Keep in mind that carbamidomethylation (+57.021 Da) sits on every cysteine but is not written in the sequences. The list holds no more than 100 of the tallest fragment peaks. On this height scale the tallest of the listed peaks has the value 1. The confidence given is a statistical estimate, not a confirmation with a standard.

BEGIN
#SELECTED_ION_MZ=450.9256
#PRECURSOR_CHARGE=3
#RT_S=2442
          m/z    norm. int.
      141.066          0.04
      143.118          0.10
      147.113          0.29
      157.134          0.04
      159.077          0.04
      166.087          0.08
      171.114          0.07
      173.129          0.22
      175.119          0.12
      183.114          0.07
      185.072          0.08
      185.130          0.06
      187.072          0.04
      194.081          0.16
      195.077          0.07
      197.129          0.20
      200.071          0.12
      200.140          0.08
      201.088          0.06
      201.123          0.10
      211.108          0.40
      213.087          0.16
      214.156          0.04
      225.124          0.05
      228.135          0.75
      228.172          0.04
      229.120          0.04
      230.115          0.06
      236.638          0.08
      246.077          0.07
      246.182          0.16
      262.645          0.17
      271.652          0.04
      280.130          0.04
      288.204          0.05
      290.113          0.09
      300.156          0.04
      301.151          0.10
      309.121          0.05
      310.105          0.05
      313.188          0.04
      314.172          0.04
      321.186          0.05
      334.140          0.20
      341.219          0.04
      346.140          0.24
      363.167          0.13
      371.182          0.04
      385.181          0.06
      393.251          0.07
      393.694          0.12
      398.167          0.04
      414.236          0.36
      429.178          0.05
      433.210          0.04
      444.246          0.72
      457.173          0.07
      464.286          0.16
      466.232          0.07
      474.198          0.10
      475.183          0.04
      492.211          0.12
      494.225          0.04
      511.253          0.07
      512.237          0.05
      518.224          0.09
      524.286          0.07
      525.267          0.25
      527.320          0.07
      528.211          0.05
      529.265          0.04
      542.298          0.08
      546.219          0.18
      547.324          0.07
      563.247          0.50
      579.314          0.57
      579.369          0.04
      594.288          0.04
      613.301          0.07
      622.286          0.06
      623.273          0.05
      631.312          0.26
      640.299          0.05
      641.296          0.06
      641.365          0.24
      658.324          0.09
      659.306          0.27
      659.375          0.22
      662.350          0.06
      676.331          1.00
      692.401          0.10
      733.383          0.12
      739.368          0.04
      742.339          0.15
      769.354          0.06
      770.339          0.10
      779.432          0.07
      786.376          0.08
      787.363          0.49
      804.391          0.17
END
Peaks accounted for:
147.113: y1
197.129: y3(2+)
228.172: y2-H2O
246.182: y2
300.156: int IDA
321.186: b6-H2O(2+)
334.140: int DAF
393.251: y3
433.210: int DAFV
444.246: b4
464.286: y4
579.314: y5
641.365: b6-H2O
659.375: b6
692.401: y6
779.432: y7
ID: ESVKKSIDAFVK [very high]
Modifications: none | Chemical formula: C61H103N15O19 | Monoisotopic mass: 1349.7555 Da | Error: -0.4 ppm | Cleavages seen: 8 of 11 | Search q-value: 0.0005 | Source protein: Cyanobacterial aminoacyl-tRNA synthetase CAAD domain-containing protein (CHLRE_10g433950v5, A8IAW5) | Observed mass: 1349.755 Da | Stretches of unproven order: E1-K4

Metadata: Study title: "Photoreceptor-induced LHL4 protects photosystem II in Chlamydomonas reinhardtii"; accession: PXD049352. The sample originates from Chlamydomonas reinhardtii. For digestion, trypsin was used. Spectra from Orbitrap Exploris 480.